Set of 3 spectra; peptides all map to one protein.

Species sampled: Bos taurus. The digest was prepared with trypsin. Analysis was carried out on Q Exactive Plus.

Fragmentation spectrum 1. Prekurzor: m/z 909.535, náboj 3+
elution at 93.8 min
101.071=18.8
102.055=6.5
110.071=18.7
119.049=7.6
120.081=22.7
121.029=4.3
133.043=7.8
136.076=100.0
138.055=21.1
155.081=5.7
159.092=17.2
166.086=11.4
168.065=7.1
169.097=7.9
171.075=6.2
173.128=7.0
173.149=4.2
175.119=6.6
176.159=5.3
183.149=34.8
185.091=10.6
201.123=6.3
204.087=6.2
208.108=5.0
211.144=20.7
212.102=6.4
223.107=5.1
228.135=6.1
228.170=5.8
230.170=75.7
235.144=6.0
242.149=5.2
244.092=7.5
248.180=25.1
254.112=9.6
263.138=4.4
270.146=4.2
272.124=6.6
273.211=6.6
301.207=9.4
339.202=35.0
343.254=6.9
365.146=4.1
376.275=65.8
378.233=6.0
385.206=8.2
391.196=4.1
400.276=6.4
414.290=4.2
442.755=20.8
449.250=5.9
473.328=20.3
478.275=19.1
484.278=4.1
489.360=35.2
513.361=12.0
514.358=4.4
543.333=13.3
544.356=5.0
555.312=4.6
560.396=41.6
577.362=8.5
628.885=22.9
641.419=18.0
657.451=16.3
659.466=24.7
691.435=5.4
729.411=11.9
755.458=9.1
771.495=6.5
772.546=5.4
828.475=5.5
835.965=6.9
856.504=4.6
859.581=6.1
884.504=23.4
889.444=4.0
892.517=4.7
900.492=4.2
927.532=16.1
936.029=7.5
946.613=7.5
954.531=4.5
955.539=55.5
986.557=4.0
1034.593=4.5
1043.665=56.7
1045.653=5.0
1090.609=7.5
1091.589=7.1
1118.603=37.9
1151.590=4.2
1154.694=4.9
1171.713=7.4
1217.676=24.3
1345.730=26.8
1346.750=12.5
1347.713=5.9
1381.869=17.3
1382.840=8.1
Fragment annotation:
  101.071 imm. Q
  102.055 imm. E
  136.076 imm. Y
  173.128 int SL-CO
  183.149 int PI-CO
  185.091 int PS
  201.123 int SL
  211.144 int PI
  228.135 int VQ
  230.170 tag ion
  235.144 int YV-CO
  242.149 int LQ
  244.092 int NE
  254.112 int PSS-H2O
  263.138 int YV
  272.124 int PSS
  339.202 int QPI
  343.254 b1
  376.275 y1
  385.206 int PSSL
  391.196 int YVQ
  400.276 b2
  484.278 int PSSLV
  489.360 y2
  513.361 b3
  555.312 int PSSLVA
  560.396 y3
  577.362 y9-H2O^2
  641.419 b4
  659.466 y4
  691.435 y11^2
  755.458 b5
  772.546 y5
  856.504 a6
  859.581 y6
  884.504 b6
  946.613 y7
  955.539 b7
  1034.593 y17-H2O^2
  1043.665 y8
  1090.609 a8
  1118.603 b8
  1154.694 y9-NH3
  1171.713 y9
  1217.676 b9
  1345.730 b10
  1381.869 y11
Proposed peptides:
- (tmt)-IGLQNEAYVQPIQPSSLVALK(tmt) (almost certain)

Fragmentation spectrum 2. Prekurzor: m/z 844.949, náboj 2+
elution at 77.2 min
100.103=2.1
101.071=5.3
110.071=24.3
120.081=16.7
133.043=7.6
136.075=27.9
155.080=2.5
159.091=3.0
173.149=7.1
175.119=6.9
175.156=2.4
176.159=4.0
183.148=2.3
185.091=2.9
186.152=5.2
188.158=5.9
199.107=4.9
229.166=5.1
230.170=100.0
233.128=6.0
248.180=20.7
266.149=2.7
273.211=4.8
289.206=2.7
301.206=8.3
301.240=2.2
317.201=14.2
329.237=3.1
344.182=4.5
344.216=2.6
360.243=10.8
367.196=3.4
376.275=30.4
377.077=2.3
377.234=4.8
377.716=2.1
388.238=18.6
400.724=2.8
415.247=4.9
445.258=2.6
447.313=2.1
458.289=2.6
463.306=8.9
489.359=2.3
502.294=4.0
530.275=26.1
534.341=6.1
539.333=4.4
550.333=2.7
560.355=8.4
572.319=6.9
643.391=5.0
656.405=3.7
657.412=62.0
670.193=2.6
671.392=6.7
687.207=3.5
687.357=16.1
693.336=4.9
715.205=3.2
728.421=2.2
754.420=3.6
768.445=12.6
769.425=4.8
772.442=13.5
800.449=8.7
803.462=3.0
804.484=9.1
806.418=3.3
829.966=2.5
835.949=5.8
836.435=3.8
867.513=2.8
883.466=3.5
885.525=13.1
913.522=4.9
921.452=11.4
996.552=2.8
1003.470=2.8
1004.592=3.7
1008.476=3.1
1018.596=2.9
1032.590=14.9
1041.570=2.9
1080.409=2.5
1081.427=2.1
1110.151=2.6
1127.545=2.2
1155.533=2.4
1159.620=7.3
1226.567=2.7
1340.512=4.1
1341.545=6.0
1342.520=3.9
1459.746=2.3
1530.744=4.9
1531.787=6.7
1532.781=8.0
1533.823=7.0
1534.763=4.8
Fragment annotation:
  120.081 imm. F
  136.075 imm. Y
  230.170 tag ion
  273.211 a1
  301.206 b1
  376.275 y1
  415.247 b2
  463.306 y2
  530.275 b3
  534.341 y3
  693.336 b4
  768.445 y5
  806.418 b5
  835.949 prec-H2O^2
  836.435 prec-NH3^2
  883.466 y6
  921.452 b6
  996.552 y7
  1008.476 b7
  1127.545 a8
  1155.533 b8
  1159.620 y8
  1226.567 b9
Proposed peptides:
- (tmt)-ANDYLDSFASK(tmt) (almost certain)

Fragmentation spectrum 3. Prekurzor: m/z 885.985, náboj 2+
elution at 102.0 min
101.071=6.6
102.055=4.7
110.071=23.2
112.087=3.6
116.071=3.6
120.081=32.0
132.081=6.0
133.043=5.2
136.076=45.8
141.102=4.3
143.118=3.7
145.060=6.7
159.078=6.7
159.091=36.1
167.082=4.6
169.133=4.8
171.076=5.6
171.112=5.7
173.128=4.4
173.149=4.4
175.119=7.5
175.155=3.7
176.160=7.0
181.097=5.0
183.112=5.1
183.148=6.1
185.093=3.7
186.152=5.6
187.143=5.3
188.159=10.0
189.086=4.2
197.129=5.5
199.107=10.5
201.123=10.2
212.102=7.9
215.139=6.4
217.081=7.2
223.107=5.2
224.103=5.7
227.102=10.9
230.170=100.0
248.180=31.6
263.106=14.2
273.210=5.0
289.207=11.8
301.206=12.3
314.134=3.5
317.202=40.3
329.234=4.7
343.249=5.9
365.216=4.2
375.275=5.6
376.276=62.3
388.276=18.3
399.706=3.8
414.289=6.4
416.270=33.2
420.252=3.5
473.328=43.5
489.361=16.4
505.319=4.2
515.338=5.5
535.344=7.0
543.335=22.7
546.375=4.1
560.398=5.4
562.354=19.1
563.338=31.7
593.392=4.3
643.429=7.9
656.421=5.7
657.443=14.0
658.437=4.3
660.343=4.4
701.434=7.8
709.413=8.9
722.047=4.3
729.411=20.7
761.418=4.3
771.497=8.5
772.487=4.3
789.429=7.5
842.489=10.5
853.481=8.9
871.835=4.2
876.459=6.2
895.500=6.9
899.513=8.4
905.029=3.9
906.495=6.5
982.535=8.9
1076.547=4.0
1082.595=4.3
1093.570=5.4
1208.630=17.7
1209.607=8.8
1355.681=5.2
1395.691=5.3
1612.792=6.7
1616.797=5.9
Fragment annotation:
  102.055 imm. E
  120.081 imm. F
  159.091 imm. W
  230.170 tag ion
  289.207 a1
  314.134 int PES
  317.202 b1
  376.276 y1
  388.276 a2
  416.270 b2
  535.344 a3
  562.354 y2
  563.338 b3
  789.429 b5
  876.459 b6
  895.500 y4
  982.535 y5
  1093.570 y6-H2O
  1208.630 y7
  1209.607 b8
  1395.691 b9
Proposed peptides:
- (tmt)-SVFPESWFWK(tmt) (almost certain)

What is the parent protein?
Complement C3 (LOC528040, E1B805).